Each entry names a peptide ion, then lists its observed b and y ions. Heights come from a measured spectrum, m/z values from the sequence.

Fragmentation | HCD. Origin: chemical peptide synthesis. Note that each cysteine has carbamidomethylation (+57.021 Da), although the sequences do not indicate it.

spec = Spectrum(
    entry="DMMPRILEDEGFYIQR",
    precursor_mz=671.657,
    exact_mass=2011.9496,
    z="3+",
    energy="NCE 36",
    ions=[(1287.571, 130, "b11+"), (1156.527, 110, "y9+"), (1101.507, 270, "b9+"), (1027.484, 250, "y8+"), (986.480, 260, "b8+"), (912.457, 330, "y7+"), (883.948, 659, "y14++"), (857.437, 80, "b7+"), (818.428, 999, "y13++"), (783.415, 739, "y6+"), (726.393, 270, "y5+"), (579.325, 769, "y4+"), (416.262, 480, "y3+"), (303.178, 240, "y2+"), (247.075, 619, "b2+"), (175.119, 450, "y1+")]
)

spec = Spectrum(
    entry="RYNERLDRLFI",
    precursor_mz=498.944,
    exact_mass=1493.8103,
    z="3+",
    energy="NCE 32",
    ions=[(776.466, 305, "y6+"), (669.862, 576, "y10++"), (663.382, 390, "y5+"), (588.330, 203, "y9++"), (563.257, 390, "b4+"), (552.289, 85, "b8++"), (548.355, 322, "y4+"), (474.238, 999, "b7++"), (466.787, 542, "y7++"), (434.215, 305, "b3+"), (416.725, 102, "b6++"), (360.183, 440, "b5++"), (320.172, 152, "b2+"), (279.170, 305, "y2+"), (132.102, 457, "y1+")]
)

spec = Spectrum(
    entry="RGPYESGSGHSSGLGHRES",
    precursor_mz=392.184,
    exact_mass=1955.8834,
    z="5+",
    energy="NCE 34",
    ions=[(929.444, 130, "y9+"), (842.411, 80, "y8+"), (755.379, 70, "y7+"), (698.358, 40, "y6+"), (677.808, 10, "y14++"), (634.292, 50, "y13++"), (605.782, 40, "y12++"), (603.289, 80, "b5+"), (585.274, 430, "y5+"), (562.266, 50, "y11++"), (533.755, 70, "y10++"), (528.253, 130, "y4+"), (474.246, 480, "b4+"), (465.225, 70, "y9++"), (452.208, 30, "y14+++"), (423.197, 80, "y13+++"), (421.709, 40, "y8++"), (404.190, 60, "y12+++"), (391.194, 120, "y3+"), (378.193, 30, "y7++"), (375.179, 50, "y11+++"), (374.175, 20, "b7++"), (356.172, 50, "y10+++"), (349.683, 30, "y6++"), (311.183, 170, "b3+"), (293.141, 140, "y5++"), (264.630, 140, "y4++"), (214.130, 999, "b2+"), (106.050, 10, "y1+")]
)

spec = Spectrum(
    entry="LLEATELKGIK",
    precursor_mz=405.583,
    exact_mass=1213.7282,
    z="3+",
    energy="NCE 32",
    ions=[(988.567, 240, "y9+"), (955.546, 20, "b9+"), (859.525, 839, "y8+"), (788.488, 919, "y7+"), (687.440, 679, "y6+"), (558.397, 959, "y5+"), (551.329, 80, "y10++"), (494.787, 170, "y9++"), (445.313, 839, "y4+"), (430.266, 400, "y8++"), (427.255, 20, "b4+"), (394.747, 559, "y7++"), (356.218, 40, "b3+"), (344.224, 40, "y6++"), (317.218, 999, "y3+"), (279.702, 70, "y5++"), (260.197, 170, "y2+"), (227.175, 400, "b2+"), (147.113, 969, "y1+")]
)

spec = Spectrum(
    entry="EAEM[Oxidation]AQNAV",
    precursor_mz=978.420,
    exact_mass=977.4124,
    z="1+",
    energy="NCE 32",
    ions=[(861.341, 999, "b8+"), (790.304, 461, "b7+"), (676.261, 768, "b6+"), (548.202, 653, "b5+"), (477.165, 577, "b4+"), (431.225, 346, "y4+"), (330.130, 768, "b3+"), (303.166, 192, "y3+"), (201.087, 423, "b2+"), (189.123, 230, "y2+")]
)

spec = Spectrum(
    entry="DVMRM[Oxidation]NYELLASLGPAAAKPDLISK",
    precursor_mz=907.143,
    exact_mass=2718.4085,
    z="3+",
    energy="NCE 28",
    ions=[(1609.771, 261, "b14+"), (1552.750, 217, "b13+"), (1438.826, 87, "y15+"), (1367.789, 195, "y14+"), (1352.634, 152, "b11+"), (1281.597, 239, "b10+"), (1280.757, 152, "y13+"), (1187.644, 87, "y22++"), (1168.513, 586, "b9+"), (1167.673, 999, "y12+"), (1110.652, 890, "y11+"), (1055.428, 478, "b8+"), (1013.599, 152, "y10+"), (942.562, 217, "y9+"), (926.386, 130, "b7+"), (871.525, 282, "y8+"), (805.389, 87, "b14++"), (800.488, 152, "y7+"), (776.459, 65, "y16++"), (763.323, 109, "b6+"), (720.336, 152, "b12++"), (719.917, 109, "y15++"), (684.398, 152, "y14++"), (676.820, 369, "b11++"), (672.393, 565, "y6+"), (641.302, 521, "b10++"), (640.882, 174, "y13++"), (584.760, 739, "b9++"), (584.340, 608, "y12++"), (575.340, 87, "y5+"), (555.830, 803, "y11++"), (528.218, 348, "b8++"), (471.785, 87, "y9++"), (460.313, 87, "y4+"), (234.145, 391, "y2+"), (147.113, 195, "y1+")]
)

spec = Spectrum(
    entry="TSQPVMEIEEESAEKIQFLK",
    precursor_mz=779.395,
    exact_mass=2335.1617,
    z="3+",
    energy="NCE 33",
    ions=[(1563.826, 160, "y13+"), (1450.742, 490, "y12+"), (1321.700, 310, "y11+"), (1192.657, 320, "y10+"), (1063.615, 500, "y9+"), (1010.519, 999, "y17++"), (976.583, 240, "y8+"), (961.993, 200, "y16++"), (912.458, 729, "y15++"), (905.545, 230, "y7+"), (846.938, 330, "y14++"), (782.417, 340, "y13++"), (776.503, 320, "y6+"), (725.875, 240, "y12++"), (661.354, 100, "y11++"), (648.408, 260, "y5+"), (596.832, 30, "y10++"), (535.324, 390, "y4+"), (532.311, 100, "y9++"), (414.198, 40, "b4+"), (407.265, 430, "y3+"), (317.146, 130, "b3+"), (260.197, 350, "y2+"), (189.087, 270, "b2+"), (147.113, 490, "y1+")]
)

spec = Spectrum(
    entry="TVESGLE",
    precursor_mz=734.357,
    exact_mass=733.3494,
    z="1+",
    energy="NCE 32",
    ions=[(587.304, 90, "b6+"), (534.241, 180, "y5+"), (474.219, 210, "b5+"), (417.198, 120, "b4+"), (405.198, 250, "y4+"), (330.166, 380, "b3+"), (318.166, 110, "y3+"), (261.145, 410, "y2+"), (201.123, 999, "b2+"), (148.060, 340, "y1+")]
)

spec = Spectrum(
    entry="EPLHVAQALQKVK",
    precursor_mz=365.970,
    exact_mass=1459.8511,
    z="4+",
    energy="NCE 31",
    ions=[(885.552, 67, "y8+"), (814.515, 80, "y7+"), (686.456, 533, "y6+"), (615.419, 519, "y5+"), (561.343, 186, "y10++"), (502.335, 999, "y4+"), (492.814, 253, "y9++"), (444.610, 67, "y12+++"), (443.279, 333, "y8++"), (412.259, 160, "y11+++"), (407.761, 120, "y7++"), (374.565, 493, "y10+++"), (374.276, 679, "y3+"), (343.732, 186, "y6++"), (308.213, 226, "y5++"), (246.181, 519, "y2+"), (147.113, 919, "y1+")]
)

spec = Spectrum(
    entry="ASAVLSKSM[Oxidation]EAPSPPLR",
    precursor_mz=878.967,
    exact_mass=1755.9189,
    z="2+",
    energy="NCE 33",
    ions=[(1428.752, 285, "y13+"), (1315.667, 428, "y12+"), (1228.635, 214, "y11+"), (1100.541, 595, "y10+"), (1091.540, 143, "b11+"), (1013.508, 238, "y9+"), (866.473, 357, "y8+"), (799.932, 48, "y15++"), (764.414, 48, "y14++"), (744.425, 143, "b8+"), (737.430, 547, "y7+"), (714.879, 262, "y13++"), (666.393, 999, "y6+"), (658.337, 262, "y12++"), (614.821, 166, "y11++"), (569.341, 48, "y5+"), (529.298, 214, "b6+"), (482.309, 523, "y4+"), (442.266, 214, "b5+"), (385.256, 48, "y3+"), (329.182, 904, "b4+"), (230.114, 262, "b3+"), (175.119, 262, "y1+"), (159.076, 48, "b2+")]
)